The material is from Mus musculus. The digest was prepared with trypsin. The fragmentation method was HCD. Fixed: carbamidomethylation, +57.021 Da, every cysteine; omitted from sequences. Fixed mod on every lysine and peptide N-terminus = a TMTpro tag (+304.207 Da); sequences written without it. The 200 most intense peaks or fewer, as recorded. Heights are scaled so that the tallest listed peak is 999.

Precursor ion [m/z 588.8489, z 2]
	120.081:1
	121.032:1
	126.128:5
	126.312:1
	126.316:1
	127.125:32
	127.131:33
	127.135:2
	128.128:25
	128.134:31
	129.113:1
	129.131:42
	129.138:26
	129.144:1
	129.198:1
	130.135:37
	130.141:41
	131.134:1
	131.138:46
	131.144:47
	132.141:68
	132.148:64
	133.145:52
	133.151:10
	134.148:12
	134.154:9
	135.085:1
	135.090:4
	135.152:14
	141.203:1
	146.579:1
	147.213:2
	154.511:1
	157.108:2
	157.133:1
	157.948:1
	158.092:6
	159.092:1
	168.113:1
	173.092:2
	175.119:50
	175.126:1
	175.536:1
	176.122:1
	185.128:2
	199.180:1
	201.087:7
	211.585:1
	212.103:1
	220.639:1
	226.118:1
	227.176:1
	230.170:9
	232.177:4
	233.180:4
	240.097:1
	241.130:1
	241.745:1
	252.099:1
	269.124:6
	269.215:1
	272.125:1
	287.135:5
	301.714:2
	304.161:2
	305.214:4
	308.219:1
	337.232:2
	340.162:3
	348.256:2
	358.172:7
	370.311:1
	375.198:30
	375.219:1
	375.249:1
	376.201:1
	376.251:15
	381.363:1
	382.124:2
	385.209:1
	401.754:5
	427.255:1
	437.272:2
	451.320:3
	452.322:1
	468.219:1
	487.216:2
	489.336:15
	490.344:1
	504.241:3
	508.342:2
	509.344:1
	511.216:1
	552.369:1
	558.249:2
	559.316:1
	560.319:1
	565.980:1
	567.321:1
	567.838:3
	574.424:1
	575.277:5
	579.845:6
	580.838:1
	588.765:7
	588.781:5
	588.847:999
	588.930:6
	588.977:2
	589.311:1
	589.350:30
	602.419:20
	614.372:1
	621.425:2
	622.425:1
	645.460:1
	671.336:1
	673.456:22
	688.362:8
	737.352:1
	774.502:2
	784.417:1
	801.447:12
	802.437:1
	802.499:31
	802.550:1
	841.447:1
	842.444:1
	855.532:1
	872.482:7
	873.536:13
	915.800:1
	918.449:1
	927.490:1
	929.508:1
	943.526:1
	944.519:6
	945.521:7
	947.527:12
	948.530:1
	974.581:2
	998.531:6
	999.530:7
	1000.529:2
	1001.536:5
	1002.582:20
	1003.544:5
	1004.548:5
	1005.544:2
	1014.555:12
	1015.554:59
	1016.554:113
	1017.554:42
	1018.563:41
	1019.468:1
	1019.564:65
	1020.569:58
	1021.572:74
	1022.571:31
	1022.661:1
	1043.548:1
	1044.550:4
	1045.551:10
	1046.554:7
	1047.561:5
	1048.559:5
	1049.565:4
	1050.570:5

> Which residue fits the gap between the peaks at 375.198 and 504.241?
Observed difference: 129.043. Matching residue: glutamate (E). Residue mass: 129.043.

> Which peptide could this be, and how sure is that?
ALLAEAER (0.99)

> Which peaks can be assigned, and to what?
588.847 [parent++]; 132.141 [tag reporter]; 132.148 [tag reporter]; 133.145 [tag reporter]; 175.119 [y1+]; 131.144 [tag reporter]; 131.138 [tag reporter]; 129.131 [tag reporter]; 130.141 [tag reporter]; 130.135 [tag reporter]; 127.131 [tag reporter]; 127.125 [tag reporter]; 128.134 [tag reporter]; 802.499 [b5+]; 375.198 [y3+]; 129.138 [tag reporter]; 128.128 [tag reporter]; 673.456 [b4+]; 602.419 [b3+]; 1002.582 [b7+]; 489.336 [b2+]; 376.251 [b1+]; 135.152 [tag reporter]; 873.536 [b6+]; 801.447 [y7+]; 134.148 [tag reporter]; 133.151 [tag reporter]; 134.154 [tag reporter]; 688.362 [y6+]; 358.172 [y3-NH3+]; 579.845 [parent-H2O++]; 158.092 [y1-NH3+]; 575.277 [y5+]; 126.128 [tag reporter]; 287.135 [y2-NH3+]; 305.214 [tag ion]; 504.241 [y4+]; 348.256 [a1+]; 974.581 [a7+]; 304.161 [y2+]; 774.502 [a5+]; 157.108 [y1-H2O+]; 127.135 [tag reporter]; 487.216 [y4-NH3+]; 558.249 [y5-NH3+]; 131.134 [tag reporter]; 784.417 [y7-NH3+]; 645.460 [a4+]; 574.424 [a3+]; 855.532 [b6-H2O+]; 671.336 [y6-NH3+]; 385.209 [internal LAEA]; 376.201 [y3+ M+1]; 176.122 [y1+ M+1]; 272.125 [internal AEA]; 129.144 [tag reporter]; 427.255 [internal LLAE]; 129.113 [imm(R)]

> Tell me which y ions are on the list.
y1, y2, y3, y4, y5, y6 and y7.

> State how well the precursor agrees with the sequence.
Compared with the calculated m/z (588.8490), the error amounts to -0.2 ppm.

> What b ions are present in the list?
b1, b2, b3, b4, b5, b6 and b7.

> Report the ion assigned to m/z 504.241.
The ion y4+ accounts for m/z 504.241: the last 4 residues (EAER), charge 1+.